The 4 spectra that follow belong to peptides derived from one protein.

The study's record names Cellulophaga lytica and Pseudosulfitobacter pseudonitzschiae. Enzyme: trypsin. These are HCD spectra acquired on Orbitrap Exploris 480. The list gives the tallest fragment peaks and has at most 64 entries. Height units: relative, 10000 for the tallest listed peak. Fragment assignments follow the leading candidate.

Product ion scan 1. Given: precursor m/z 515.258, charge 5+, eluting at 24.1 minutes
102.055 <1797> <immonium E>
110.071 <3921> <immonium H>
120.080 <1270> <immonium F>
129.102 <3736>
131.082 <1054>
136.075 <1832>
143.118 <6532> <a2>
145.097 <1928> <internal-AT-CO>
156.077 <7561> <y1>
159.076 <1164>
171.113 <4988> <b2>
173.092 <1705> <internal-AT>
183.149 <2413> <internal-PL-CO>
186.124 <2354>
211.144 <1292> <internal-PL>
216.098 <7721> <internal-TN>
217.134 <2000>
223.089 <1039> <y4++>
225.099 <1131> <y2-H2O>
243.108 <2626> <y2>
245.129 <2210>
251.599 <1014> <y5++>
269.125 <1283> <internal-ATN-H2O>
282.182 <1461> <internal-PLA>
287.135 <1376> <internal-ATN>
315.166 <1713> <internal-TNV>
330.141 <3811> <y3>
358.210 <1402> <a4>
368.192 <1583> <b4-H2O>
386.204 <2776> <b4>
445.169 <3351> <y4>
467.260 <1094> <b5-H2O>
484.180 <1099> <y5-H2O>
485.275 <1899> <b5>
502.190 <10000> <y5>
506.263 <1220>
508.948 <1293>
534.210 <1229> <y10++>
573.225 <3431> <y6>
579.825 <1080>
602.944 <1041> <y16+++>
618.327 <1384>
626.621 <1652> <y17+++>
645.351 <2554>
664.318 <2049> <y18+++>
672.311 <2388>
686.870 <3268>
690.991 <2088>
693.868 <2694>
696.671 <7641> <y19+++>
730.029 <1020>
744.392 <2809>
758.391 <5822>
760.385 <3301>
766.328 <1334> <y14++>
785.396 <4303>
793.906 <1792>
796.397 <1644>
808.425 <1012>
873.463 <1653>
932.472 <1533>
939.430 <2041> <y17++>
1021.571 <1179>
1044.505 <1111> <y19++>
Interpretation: VATNVPLAFKIDHVHNNEAGN[Deamidated]SSH
Certainty: 0.98

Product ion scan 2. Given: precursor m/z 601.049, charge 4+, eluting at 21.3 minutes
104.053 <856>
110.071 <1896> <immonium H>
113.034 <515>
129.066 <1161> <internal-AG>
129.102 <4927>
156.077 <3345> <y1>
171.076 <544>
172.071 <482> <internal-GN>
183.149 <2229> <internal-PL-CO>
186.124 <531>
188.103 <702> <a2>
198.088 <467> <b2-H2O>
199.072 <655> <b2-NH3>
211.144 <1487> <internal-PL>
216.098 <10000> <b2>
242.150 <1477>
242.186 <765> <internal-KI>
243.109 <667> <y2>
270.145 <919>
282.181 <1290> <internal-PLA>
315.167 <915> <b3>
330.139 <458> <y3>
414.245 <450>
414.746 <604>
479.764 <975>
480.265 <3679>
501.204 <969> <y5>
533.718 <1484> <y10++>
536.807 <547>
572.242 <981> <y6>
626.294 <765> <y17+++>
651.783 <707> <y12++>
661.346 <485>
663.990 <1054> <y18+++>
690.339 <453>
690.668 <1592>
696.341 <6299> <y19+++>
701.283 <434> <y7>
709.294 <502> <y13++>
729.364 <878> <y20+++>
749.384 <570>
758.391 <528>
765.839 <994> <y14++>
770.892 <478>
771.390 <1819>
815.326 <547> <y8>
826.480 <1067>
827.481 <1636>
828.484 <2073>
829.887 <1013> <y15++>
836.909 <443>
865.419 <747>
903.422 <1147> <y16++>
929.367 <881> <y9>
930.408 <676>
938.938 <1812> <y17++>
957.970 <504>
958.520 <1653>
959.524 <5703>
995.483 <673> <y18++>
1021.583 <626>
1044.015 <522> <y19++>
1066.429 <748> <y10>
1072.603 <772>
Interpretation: TNVPLAFKIDHVHNNEAGNSSH
Certainty: 0.99

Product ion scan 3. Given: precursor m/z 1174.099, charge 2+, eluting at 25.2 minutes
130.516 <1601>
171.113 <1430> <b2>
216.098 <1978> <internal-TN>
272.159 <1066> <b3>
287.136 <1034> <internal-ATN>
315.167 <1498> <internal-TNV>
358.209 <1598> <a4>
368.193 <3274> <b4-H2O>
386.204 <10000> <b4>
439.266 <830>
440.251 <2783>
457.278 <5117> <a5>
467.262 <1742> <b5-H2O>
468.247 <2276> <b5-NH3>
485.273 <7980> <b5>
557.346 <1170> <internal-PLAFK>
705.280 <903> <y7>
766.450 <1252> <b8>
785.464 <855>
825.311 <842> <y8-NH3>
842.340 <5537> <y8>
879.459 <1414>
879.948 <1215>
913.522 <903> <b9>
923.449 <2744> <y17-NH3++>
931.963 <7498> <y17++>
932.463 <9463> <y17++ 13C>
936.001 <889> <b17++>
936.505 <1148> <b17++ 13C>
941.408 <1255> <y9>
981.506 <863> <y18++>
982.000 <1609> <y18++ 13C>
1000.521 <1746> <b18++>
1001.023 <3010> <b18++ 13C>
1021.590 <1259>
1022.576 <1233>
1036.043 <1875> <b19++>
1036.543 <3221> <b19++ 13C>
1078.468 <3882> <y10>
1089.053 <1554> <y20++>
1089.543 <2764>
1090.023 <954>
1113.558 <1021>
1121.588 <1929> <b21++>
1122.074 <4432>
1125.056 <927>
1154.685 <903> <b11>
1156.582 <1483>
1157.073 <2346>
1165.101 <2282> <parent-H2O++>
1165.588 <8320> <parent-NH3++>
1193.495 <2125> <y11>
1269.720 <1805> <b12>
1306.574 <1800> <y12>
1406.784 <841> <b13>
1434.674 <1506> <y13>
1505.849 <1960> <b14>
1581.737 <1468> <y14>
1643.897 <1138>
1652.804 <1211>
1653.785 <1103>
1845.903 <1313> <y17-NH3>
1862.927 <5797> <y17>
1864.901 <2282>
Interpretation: VATNVPLAFKIDHVHNNEAGNS
Certainty: 0.99

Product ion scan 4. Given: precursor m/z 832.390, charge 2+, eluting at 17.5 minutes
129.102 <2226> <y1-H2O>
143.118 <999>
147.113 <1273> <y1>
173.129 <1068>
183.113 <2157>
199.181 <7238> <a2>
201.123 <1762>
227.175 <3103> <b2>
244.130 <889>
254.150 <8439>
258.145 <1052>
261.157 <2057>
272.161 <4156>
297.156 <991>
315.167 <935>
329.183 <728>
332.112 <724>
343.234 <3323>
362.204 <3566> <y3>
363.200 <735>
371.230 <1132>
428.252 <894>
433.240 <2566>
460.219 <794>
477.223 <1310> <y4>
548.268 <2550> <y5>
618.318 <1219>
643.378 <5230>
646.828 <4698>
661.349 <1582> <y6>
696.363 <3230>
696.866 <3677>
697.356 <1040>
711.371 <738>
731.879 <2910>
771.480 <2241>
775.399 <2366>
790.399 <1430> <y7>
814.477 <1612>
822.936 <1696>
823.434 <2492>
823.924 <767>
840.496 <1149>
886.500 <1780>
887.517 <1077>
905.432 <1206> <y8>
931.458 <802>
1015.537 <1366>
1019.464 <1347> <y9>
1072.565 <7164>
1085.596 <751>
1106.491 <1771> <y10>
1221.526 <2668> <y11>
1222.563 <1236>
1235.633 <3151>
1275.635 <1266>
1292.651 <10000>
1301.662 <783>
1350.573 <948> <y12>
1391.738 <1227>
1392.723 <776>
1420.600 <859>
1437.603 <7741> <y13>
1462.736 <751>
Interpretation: IISEDSNDELADNTK
Certainty: 0.95

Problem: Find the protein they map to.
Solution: Copper-binding protein MbnP-like domain-containing protein (Celly_0910, F0RDJ4, Cellulophaga lytica).

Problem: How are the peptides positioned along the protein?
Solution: IISEDSNDELADNTK (97-111), VATNVPLAFKIDHVHNNEAGNS (253-274), VATNVPLAFKIDHVHNNEAGNSSH (253-276), TNVPLAFKIDHVHNNEAGNSSH (255-276).

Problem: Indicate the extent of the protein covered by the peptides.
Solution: The peptides cover 39 of the 276 residues, i.e. 14%.